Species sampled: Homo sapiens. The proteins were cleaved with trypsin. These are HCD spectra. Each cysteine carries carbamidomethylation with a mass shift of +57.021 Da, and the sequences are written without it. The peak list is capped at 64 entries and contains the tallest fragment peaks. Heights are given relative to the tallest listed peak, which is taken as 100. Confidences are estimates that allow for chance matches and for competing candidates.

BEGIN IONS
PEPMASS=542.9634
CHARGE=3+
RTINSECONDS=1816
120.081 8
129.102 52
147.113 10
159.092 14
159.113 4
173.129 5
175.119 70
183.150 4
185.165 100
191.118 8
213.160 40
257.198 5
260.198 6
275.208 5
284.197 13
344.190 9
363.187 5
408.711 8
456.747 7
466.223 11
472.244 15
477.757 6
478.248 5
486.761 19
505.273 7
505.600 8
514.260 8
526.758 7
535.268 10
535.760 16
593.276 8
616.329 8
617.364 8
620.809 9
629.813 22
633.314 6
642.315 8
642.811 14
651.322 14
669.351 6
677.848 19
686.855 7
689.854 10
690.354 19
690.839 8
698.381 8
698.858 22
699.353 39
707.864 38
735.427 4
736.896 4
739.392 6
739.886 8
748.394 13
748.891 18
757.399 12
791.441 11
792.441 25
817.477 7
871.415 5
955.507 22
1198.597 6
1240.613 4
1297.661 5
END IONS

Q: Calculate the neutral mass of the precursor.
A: The m/z less the proton mass (1.00728), all multiplied by 3, is 1625.868 Da.

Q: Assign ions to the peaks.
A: 175.119 -> y1; 185.165 -> a2; 213.160 -> b2; 344.190 -> y5^2+; 408.711 -> y6^2+; 472.244 -> y11^3+; 477.757 -> y7-18^2+; 478.248 -> y7-17^2+; 486.761 -> y7^2+; 535.268 -> y8-18^2+; 535.760 -> y8-17^2+; 593.276 -> y9-17^2+; 642.315 -> y10-18^2+; 642.811 -> y10-17^2+; 651.322 -> y10^2+; 698.858 -> y11-18^2+; 699.353 -> y11-17^2+; 707.864 -> y11^2+; 748.394 -> y12-18^2+; 748.891 -> y12-17^2+; 757.399 -> y12^2+

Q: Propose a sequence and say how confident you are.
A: IVLVDDRECPVRR (99%)